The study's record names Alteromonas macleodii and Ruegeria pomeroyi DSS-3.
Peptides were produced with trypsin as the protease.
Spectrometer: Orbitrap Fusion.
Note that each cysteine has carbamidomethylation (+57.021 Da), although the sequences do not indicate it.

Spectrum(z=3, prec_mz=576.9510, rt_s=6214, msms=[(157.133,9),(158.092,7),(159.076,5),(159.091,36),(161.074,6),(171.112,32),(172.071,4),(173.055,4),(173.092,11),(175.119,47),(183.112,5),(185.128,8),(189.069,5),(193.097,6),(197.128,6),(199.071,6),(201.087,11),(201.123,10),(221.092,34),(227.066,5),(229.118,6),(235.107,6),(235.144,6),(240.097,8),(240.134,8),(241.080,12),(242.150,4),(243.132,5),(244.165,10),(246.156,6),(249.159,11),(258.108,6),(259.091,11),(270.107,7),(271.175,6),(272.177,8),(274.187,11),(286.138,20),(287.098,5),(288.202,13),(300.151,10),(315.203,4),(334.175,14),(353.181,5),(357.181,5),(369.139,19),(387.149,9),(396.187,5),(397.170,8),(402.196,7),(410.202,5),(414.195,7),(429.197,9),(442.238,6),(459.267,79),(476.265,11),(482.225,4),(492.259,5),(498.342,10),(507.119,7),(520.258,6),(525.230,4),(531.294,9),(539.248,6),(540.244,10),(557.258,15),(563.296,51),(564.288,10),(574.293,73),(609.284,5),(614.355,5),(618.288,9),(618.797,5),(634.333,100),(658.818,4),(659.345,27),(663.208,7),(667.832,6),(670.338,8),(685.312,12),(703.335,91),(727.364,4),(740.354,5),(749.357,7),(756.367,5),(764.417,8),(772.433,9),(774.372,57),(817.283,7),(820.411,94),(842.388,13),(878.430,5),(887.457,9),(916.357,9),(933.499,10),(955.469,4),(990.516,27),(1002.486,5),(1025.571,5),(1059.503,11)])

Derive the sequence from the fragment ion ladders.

The precursor, m/z 576.9510 with charge state 3+, has neutral mass 1727.831 Da.

The y series is read from the C-terminus and starts from water plus a proton (19.018):
y1 175.119: +156.101 = R
y2 288.202: +113.083 = L/I
y4 459.267: +171.065 = perhaps G + N (order unknown)
y5 574.293: +115.026 = D
y6 703.335: +129.042 = E
y7 774.372: +71.037 = A
y8 887.457: +113.085 = L/I
y9 1002.486: +115.029 = D
y10 1059.503: +57.017 = G
Delta (MH+ - last y): 669.34 = an unresolved gap

The b-ion series, read from the N-terminus, with a start of 1.007 (one proton):
b2 171.112: +170.105 = perhaps A + V, or G + L/I (order unknown)
b3 300.151: +129.039 = E
b4 429.197: +129.046 = E
b5 557.258: +128.061 = Q
b6 670.338: +113.080 = L/I
b7 727.364: +57.026 = G
b8 842.388: +115.024 = D
b9 955.469: +113.081 = L/I

Putting the steps together: <170.105>EEQLGDLAED<171.065>LR. This is not a full sequence. L = Leu or Ile.

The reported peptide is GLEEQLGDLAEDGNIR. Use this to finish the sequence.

The gap of 170.105 is GL, calculated 170.106.
The gap of 171.065 is GN, calculated 171.064.
Its calculated mass is 1727.833 Da, and the precursor gives 1727.831.

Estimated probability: 99%
Assigned peaks: 175.119 is y1 +R | 288.202 is y2 +I | 459.267 is y4 +GN | 574.293 is y5 +D | 703.335 is y6 +E | 774.372 is y7 +A | 887.457 is y8 +L | 1002.486 is y9 +D | 1059.503 is y10 +G | 171.112 is b2 +GL | 300.151 is b3 +E | 429.197 is b4 +E | 557.258 is b5 +Q | 670.338 is b6 +L | 727.364 is b7 +G | 842.388 is b8 +D | 955.469 is b9 +L | 158.092 is y1-NH3 | 271.175 is y2-NH3 | 442.238 is y4-NH3 | 756.367 is y7-H2O | 539.248 is b5-H2O | 286.138 is int. LGD | 287.098 is int. DGN | 369.139 is int. EEQ-H2O | 387.149 is int. EEQ | 414.195 is int. QLGD